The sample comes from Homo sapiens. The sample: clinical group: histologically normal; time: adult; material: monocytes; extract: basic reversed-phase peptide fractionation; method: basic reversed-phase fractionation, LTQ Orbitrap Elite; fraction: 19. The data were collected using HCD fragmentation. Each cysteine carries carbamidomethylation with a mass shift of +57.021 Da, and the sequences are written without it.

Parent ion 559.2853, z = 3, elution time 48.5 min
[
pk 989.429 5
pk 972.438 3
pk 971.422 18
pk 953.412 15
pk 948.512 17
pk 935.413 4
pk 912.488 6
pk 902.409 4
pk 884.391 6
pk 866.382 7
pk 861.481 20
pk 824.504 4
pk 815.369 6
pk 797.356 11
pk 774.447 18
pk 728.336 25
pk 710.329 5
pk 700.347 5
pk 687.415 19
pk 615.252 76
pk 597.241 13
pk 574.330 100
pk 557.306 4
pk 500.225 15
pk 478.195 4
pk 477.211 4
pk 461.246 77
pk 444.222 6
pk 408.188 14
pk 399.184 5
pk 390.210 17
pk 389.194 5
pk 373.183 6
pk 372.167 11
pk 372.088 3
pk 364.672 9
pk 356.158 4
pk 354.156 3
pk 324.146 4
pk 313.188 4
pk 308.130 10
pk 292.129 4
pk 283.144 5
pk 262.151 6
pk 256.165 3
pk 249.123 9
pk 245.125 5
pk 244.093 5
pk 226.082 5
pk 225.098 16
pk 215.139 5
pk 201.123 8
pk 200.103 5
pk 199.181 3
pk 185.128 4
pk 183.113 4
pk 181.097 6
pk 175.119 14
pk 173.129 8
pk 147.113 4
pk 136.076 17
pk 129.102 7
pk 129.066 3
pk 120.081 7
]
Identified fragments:
- imm F, 120.08
- internal LS-CO, 173.13
- y1+, 175.12
- internal LS-H2O, 183.11
- internal LA, 185.13
- internal AQ, 200.10
- internal LS, 201.12
- b2+, 225.10
- internal QD, 244.09
- y2-NH3+, 245.13
- y2+, 262.15
- b5++, 308.13
- internal LAQ, 313.19
- b3-H2O+, 354.16
- b6-NH3++, 356.16
- b6++, 364.67
- b3+, 372.17
- y3-NH3+, 373.18
- y3+, 390.21
- b7-H2O++, 399.18
- b7++, 408.19
- y4-NH3+, 444.22
- y4+, 461.25
- internal SFQD, 478.20
- b4+, 500.23
- y5-NH3+, 557.31
- y5+, 574.33
- b5-H2O+, 597.24
- b5+, 615.25
- y6+, 687.42
- b6-H2O+, 710.33
- b6+, 728.34
- y7+, 774.45
- b7-H2O+, 797.36
- b7+, 815.37
- y8+, 861.48
- b8-H2O+, 884.39
- y9+, 948.51
- b9-H2O+, 971.42
- b9+, 989.43
Ranked matches:
* HSFQDLSSSILAQSR (0.99)
Modifications: none | Elemental formula: C71H114N22O25 | Intensity explained: 82% | Backbone bonds with an ion: 13 of 14 | Protein: Perilipin-3 (PLIN3, O60664) | Protein positions: 377-391 | Stretches of unproven order: H1-S2